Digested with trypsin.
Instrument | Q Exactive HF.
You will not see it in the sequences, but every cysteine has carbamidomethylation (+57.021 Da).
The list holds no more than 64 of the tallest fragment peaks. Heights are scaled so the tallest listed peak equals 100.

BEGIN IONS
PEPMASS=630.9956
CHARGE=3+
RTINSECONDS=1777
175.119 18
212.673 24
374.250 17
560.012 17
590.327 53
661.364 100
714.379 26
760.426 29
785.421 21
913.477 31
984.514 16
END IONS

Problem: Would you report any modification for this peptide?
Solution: Yes, the peptide has oxidation on M10.

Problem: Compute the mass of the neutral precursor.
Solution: With 1.00728 as the proton mass, (m/z − 1.00728) × 3 = 1889.965 Da.

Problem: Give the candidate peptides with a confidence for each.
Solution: VLRSEEAQAM[+15.9949]VASEAKR 0.99

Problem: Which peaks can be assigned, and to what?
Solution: 175.119 y1; 374.250 y3; 590.327 y5; 661.364 y6; 714.379 b6; 760.426 y7; 785.421 b7; 913.477 b8; 984.514 b9

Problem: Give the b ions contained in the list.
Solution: b6, b7, b8 and b9.